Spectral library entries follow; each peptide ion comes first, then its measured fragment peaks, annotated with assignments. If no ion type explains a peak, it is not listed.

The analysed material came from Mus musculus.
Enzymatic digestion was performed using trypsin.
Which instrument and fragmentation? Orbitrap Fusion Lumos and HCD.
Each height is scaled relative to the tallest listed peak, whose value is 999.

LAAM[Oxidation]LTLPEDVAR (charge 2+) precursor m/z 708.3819
157.133	109	a2
158.092	29	y1-NH3
175.119	173	y1
185.128	230	b2
197.128	55	internal LT-H2O
215.139	31	internal LT
219.080	151	internal AM[Oxidation]
227.102	46	internal PE
229.129	33	y2-NH3
233.132	65	internal M[Oxidation]L-CO
246.156	40	y2
256.165	229	b3
261.127	70	internal M[Oxidation]L
290.117	96	internal AAM[Oxidation]
332.164	57	internal AM[Oxidation]L
339.202	42	b4-CH4SO
342.130	163	internal PED
344.164	72	internal M[Oxidation]LT-H2O
345.224	324	y3
362.174	32	internal M[Oxidation]LT
403.201	84	b4
441.198	94	internal PEDV
452.287	36	b5-CH4SO
460.251	124	y4
512.235	35	internal PEDVA
553.335	28	b6-CH4SO
589.293	39	y5
669.320	113	y6-NH3
686.347	999	y6
799.431	417	y7
882.467	30	y8-H2O
900.478	827	y8
995.552	51	y9-H2O
1013.562	537	y9
1096.599	153	y10-CH4SO
1167.635	116	y11-CH4SO
Confidence in the match: 0.99

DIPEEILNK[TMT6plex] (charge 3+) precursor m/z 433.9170
199.108	362	internal PE-CO
201.123	999	a2
209.092	11	internal PE-H2O
215.139	40	internal EI-CO
227.103	600	internal PE
229.118	32	b2
230.170	372	intact tag
231.097	19	internal EE-CO
241.082	30	internal EE-H2O
243.134	21	internal EI
259.093	82	internal EE
308.161	13	b3-H2O
326.171	15	b3
338.135	24	internal PEE-H2O
354.166	30	internal EEI-H2O
356.145	828	internal PEE
359.249	15	y1-NH3
372.177	32	internal EEI
376.276	387	y1
469.229	136	internal IPEE
472.309	16	y2-H2O
473.292	190	y2-NH3
490.319	751	y2
556.262	11	a5
584.256	31	b5
585.392	12	y3-H2O
586.376	33	y3-NH3
603.403	355	y3
716.486	110	y4
827.518	24	y5-H2O
845.528	86	y5
956.560	15	y6-H2O
974.570	48	y6
Confidence in the match: 0.99

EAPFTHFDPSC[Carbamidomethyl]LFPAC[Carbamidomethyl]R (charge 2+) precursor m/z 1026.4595
120.081	15	F immonium
173.092	13	a2
175.119	30	y1
201.087	19	b2
211.119	25	internal TH-CO
217.133	58	internal PF-CO
221.103	12	internal TH-H2O
239.114	44	internal TH
245.128	54	internal PF
249.123	15	internal FT
257.140	23	internal HF-CO
280.129	17	b3-H2O
285.135	35	internal HF
318.123	21	y2-NH3
327.112	14	internal PSC[Carbamidomethyl]-H2O
328.165	53	internal PFT-H2O
329.128	15	internal PAC[Carbamidomethyl]
345.123	21	internal PSC[Carbamidomethyl]
346.176	48	internal PFT
386.182	24	internal FTH
400.162	47	internal HFD
458.207	24	internal PSC[Carbamidomethyl]L
483.235	21	internal PFTH
486.213	85	y4-NH3
501.209	33	internal THFD
503.240	122	y4
605.275	19	internal PSC[Carbamidomethyl]LF
633.281	25	y5-NH3
650.308	45	y5
665.304	26	b6-H2O
745.331	41	internal PFTHFD
753.835	16	y12++
763.392	25	y6
923.423	25	y7
927.399	24	b8-H2O
1010.454	31	y8
1089.496	40	y9-H2O
1090.481	26	y9-NH3
1107.507	999	y9
1205.510	13	y10-NH3
1222.535	129	y10
1369.603	137	y11
1506.661	54	y12
1607.709	20	y13
1754.778	14	y14
Confidence in the match: 0.99

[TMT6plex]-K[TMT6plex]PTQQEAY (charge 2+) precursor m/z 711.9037
136.076	46	Y immonium
182.081	100	y1
230.113	28	internal TQ
230.170	325	intact tag
253.118	47	y2
309.156	43	internal PTQ-H2O
327.166	44	internal PTQ
448.292	27	b4-H2O++
455.225	51	internal PTQQ
457.298	328	b4++
492.209	37	y4-H2O
521.327	617	b5++
559.433	162	a1
577.335	76	b6-NH3++
584.267	71	internal PTQQE
585.848	999	b6++
587.428	539	b1
621.366	292	b7++
655.304	54	internal PTQQEA
702.897	44	prec-H2O++
703.390	115	prec-NH3++
785.528	50	b3
836.378	94	y7
885.591	68	a4
913.586	144	b4
1013.649	38	a5
1041.644	61	b5
1170.687	45	b6
Confidence in the match: 0.98

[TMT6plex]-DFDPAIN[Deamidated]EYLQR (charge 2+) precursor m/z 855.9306
136.076	57	Y immonium
158.092	24	y1-NH3
169.097	16	internal PA
175.119	131	y1
230.170	91	intact tag
242.150	29	internal LQ
245.077	24	internal N[Deamidated]E
286.151	70	y2-NH3
293.113	23	internal EY
303.178	34	y2
345.197	212	b1
397.208	21	internal DPAI
399.235	26	y3-NH3
408.140	36	internal N[Deamidated]EY
416.262	28	y3
464.271	75	a2
492.266	88	b2
521.224	24	internal IN[Deamidated]EY
562.299	19	y4-NH3
579.325	156	y4
589.282	21	b3-H2O
607.293	999	b3
689.314	16	internal PAIN[Deamidated]EY
690.357	46	y5-H2O
691.341	21	y5-NH3
704.345	55	b4
708.368	746	y5
747.388	76	a5
775.382	280	b5
805.383	27	y6-H2O
806.368	64	y6-NH3
823.394	358	y6
846.925	18	prec-H2O++
860.472	63	a6
888.466	131	b6
936.478	36	y7
1003.493	153	b7
1007.514	22	y8
1086.557	37	y9-H2O
1087.542	40	y9-NH3
1104.567	956	y9
1132.535	116	b8
1219.596	31	y10
1295.599	46	b9
1366.664	50	y11
Confidence in the match: 0.99